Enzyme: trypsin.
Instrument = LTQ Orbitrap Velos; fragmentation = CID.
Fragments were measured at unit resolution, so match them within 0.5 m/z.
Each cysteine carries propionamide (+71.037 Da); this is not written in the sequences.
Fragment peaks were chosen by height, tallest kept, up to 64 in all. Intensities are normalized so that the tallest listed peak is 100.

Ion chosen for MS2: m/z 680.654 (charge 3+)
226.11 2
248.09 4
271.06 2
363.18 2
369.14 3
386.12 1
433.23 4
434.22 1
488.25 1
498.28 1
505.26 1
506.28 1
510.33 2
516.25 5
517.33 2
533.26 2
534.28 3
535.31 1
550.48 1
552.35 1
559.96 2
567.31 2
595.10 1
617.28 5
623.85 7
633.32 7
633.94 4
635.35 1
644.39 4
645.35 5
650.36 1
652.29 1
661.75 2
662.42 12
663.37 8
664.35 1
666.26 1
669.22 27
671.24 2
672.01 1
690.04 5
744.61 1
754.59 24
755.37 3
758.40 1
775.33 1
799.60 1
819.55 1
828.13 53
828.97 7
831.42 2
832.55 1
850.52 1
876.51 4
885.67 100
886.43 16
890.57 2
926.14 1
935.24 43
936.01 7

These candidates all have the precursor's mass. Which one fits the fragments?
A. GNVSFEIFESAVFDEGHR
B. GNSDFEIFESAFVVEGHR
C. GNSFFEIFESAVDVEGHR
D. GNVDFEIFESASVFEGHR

Candidate D.

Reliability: almost certain
Marked peaks: 885.67 (y15^2), 828.13 (y14^2), 935.24 (y16^2), 754.59 (y13^2), 662.42 (b6), 633.32 (y11^2), 516.25 (b5-NH3), 644.39 (b6-H2O), 876.51 (y15-H2O^2), 559.96 (y10^2), 271.06 (b3), 517.33 (b5-NH3 13C)